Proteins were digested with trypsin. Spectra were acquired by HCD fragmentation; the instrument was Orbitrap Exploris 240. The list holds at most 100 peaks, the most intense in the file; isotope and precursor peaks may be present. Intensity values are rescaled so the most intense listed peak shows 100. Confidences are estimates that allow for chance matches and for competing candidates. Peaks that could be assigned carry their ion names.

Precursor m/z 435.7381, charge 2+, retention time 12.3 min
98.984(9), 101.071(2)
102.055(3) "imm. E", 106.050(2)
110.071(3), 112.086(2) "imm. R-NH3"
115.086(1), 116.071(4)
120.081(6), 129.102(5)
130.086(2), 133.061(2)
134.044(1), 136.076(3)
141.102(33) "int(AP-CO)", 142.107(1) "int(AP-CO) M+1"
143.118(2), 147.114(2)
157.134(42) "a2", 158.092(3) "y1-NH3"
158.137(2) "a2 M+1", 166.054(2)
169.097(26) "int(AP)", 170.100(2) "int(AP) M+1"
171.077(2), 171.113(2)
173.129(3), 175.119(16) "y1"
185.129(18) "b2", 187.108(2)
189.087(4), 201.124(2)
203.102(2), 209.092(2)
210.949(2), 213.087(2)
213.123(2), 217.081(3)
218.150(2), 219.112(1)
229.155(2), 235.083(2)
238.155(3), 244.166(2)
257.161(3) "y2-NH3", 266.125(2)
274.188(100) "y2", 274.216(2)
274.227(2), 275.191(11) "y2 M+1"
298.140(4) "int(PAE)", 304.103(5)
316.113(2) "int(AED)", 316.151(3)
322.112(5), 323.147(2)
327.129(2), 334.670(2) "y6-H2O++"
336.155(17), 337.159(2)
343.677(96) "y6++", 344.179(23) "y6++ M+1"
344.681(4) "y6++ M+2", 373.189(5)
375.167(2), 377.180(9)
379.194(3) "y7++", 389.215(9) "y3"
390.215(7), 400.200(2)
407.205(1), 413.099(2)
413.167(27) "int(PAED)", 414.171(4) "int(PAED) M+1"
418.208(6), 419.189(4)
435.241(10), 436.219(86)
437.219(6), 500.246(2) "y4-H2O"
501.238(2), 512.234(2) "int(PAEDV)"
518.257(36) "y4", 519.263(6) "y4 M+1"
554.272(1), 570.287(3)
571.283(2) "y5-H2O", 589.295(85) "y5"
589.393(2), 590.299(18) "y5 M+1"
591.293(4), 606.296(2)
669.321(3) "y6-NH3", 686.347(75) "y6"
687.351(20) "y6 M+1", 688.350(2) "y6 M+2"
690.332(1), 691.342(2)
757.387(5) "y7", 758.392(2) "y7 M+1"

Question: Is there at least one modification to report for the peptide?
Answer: Nope.

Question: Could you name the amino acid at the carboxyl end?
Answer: Residue: arginine (R).

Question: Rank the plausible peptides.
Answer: LAPAEDVR [99%]

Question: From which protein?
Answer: Molybdate-binding protein ModA (modA, P37329), residues 170 to 177.